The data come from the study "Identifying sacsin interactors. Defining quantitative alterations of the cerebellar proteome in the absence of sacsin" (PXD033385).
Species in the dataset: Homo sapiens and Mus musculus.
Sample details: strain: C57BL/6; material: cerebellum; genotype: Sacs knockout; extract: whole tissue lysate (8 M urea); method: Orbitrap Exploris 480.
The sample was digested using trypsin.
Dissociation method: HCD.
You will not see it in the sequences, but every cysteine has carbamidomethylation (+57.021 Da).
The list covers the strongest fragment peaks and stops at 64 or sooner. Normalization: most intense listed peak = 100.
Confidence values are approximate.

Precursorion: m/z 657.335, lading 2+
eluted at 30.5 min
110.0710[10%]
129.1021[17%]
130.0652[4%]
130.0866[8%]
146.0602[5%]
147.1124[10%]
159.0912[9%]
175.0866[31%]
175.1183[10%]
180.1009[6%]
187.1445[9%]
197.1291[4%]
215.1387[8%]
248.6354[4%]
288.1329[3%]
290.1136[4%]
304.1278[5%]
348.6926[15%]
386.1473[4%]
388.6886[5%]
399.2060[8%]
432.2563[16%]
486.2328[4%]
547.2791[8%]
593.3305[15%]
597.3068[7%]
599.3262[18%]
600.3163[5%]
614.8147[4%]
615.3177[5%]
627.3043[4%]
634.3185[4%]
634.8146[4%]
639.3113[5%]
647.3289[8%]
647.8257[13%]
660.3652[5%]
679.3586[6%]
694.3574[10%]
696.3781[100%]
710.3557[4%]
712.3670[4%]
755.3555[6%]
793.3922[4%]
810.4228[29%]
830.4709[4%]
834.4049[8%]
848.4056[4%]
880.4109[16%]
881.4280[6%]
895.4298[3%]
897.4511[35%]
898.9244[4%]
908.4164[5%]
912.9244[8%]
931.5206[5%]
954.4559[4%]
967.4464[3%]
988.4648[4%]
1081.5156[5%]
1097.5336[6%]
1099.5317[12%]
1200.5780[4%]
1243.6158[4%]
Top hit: ITW(+15.99)SNPPAQGAR, probability 90%
Formula: C57H88N18O18 | Theoretical neutral mass: 1312.6524 Da | Share of listed intensity explained: 47% | Backbone bonds with an ion: 7 of 11 | Order not fixed by the main ion series: P7-A11
Assigned peaks: W immonium 159.0912, y1 175.1183, a2 187.1445, b2-H2O 197.1291, b2 215.1387, W(+15.99)S internal 290.1136, TW(+15.99) internal 304.1278, y7^2 348.6926, b3-H2O 399.2060, b4-H2O 486.2328, y6 599.3262, y7-NH3 679.3586, y7 696.3781, y8-NH3 793.3922, y8 810.4228, y9 897.4511, y10-H2O 1081.5156, y10 1099.5317, y11 1200.5780